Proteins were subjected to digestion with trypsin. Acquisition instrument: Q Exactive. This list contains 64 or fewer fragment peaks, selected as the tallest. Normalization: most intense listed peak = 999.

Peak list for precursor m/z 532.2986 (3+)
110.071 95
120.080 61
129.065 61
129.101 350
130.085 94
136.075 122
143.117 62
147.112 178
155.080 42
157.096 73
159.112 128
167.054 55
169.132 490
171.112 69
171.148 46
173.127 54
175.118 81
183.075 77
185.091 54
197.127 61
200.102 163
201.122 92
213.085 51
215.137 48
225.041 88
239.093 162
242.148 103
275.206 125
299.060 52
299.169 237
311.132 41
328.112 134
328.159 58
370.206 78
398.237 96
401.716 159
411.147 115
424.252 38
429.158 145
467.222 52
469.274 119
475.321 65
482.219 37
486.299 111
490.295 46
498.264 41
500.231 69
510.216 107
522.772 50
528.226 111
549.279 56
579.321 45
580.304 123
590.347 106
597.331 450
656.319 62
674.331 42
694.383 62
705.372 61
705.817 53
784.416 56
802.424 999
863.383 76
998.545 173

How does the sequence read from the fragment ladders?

Precursor (3+) at m/z 532.2986: neutral mass 1593.874 Da.

y ladder, read from the C-terminal end, beginning with water plus a proton (19.018):
y1 147.112: +128.094 = K
y2 275.206: +128.094 = K
y4 475.321: +200.115 = a gap that could be L/I + S, or T + V
y5 590.347: +115.026 = D
y6 705.372: +115.025 = D
y7 802.424: +97.052 = P
y9 998.545: +196.121 = a gap that could be P + V
Step from the final y ion to the whole peptide (MH+): 596.34 = a gap (residues unknown)

b series, N-terminal end first, starting from the mass of a proton (1.007):
b? 157.096: +156.089 = a gap that could be R, or G + V
b? 398.237: +241.141 = a gap that could be L/I + Q
b? 469.274: +71.037 = A
b? 597.331: +128.057 = Q
b? 694.383: +97.052 = P

Given the precursor mass, the b ion at 694.383 and the y ion at 802.424 break bonds that are 99.08 apart: V

Combined: [gap 156.089][gap 241.141]AQPVPDD[gap 200.115]KK. These steps give only the mass of each gap.

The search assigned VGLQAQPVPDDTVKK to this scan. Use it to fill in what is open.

- VG: calculated 156.090, observed 156.089
- LQ: calculated 241.143, observed 241.141
- TV: calculated 200.116, observed 200.115
Total: 1593.873 Da calculated, 1593.874 Da from the precursor.

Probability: 0.99
Annotated peaks:
- y7, 802.424
- internal PV-CO, 169.132
- b6, 597.331
- a2, 129.101
- internal GLQ, 299.169
- y1, 147.112
- y9, 998.545
- internal QA, 200.102
- y7^2, 401.716
- internal PDDT, 429.158
- internal PDD, 328.112
- y2, 275.206
- b6-NH3, 580.304
- b5, 469.274
- internal PDDTV, 528.226
- y5, 590.347
- internal LQ, 242.148
- b4, 398.237
- y1-NH3, 130.085
- internal TV, 201.122
- internal GLQA, 370.206
- b2, 157.096
- internal GL, 171.112
- y4, 475.321
- internal PDDTVK, 656.319
- internal GL-CO, 143.117
- b7, 694.383
- internal PV, 197.127
- y6, 705.372
- internal QAQ, 328.159
- y7-H2O, 784.416
- internal PD-CO, 185.091
- internal TV-CO, 173.127
- internal PD, 213.085
- b6-H2O, 579.321